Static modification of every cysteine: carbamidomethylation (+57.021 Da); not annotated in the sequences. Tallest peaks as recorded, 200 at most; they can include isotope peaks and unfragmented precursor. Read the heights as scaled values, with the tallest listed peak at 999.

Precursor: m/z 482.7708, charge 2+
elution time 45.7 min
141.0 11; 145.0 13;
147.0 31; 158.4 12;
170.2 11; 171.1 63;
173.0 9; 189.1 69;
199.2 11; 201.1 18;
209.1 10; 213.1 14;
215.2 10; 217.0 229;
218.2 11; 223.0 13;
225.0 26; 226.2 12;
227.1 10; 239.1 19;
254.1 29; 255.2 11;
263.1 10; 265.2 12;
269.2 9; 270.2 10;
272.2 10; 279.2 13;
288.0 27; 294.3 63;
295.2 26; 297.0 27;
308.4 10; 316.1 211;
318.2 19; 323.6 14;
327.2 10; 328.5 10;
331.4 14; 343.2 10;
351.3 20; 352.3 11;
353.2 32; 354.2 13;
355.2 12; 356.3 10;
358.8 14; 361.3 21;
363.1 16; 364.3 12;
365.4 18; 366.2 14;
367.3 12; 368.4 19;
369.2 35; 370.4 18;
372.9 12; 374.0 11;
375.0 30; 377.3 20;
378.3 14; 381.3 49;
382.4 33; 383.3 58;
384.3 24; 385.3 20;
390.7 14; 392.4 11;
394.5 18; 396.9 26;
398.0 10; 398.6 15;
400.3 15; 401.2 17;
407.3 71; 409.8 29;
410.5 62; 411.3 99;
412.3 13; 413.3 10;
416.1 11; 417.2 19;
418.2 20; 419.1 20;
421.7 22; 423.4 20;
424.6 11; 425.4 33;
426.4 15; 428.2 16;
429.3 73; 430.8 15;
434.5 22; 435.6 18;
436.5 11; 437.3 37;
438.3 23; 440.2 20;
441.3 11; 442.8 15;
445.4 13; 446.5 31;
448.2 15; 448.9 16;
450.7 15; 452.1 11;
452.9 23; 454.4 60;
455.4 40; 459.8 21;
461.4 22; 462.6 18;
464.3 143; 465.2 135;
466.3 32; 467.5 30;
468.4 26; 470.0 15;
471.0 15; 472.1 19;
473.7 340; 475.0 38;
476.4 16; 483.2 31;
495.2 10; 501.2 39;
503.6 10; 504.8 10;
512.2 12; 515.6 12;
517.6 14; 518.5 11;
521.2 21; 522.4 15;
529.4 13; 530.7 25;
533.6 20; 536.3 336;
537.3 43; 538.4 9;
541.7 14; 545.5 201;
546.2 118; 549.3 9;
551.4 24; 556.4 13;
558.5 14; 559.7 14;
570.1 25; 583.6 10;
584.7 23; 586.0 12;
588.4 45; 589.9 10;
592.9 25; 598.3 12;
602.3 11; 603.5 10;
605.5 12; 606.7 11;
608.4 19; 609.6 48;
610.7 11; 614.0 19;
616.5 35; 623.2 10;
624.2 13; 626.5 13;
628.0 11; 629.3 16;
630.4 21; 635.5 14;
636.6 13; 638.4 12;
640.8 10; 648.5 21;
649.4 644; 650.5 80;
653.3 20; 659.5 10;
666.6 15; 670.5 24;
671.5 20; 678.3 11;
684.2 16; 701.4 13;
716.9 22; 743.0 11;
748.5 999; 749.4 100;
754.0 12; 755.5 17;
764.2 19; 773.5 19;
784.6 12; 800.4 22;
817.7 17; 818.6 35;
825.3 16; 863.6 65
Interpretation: TDVIELFK (99%)
Monoisotopic mass: 963.5277 Da
Mass error: -0.7 ppm
Matched intensity: 47%
Order not fixed by the main ion series: F7-K8
Peak labels: y(2) at 294.3 | y(3) at 407.3 | y(4) at 536.3 | y(5) at 649.4 | y(6) at 748.5 | y(7) at 863.6 | b(2) at 217.0 | b(3) at 316.1 | b(4) at 429.3 | b(4)-H2O at 411.3 | b(7)-H2O at 800.4 | a(2) at 189.1 | precursor-H2O²⁺ at 473.7 | b(4)-H2O iso1 at 412.3 | y(4) iso1 at 537.3 | y(5) iso1 at 650.5 | y(6) iso1 at 749.4

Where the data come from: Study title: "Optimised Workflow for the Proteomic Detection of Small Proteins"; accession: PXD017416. Sample organism: Bacillus subtilis subsp. subtilis str. 168. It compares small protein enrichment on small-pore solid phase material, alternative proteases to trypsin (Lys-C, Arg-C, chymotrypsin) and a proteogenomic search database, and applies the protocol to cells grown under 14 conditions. Conditions of this sample: strain: 168 trp+; material: cells (intracellular proteins); extract: Lys-C digest; method: LTQ Orbitrap Elite, CID. Protein cleavage by trypsin. Tandem mass spectra were obtained by CID. Fragments were measured at unit resolution, so match them within 0.5 m/z.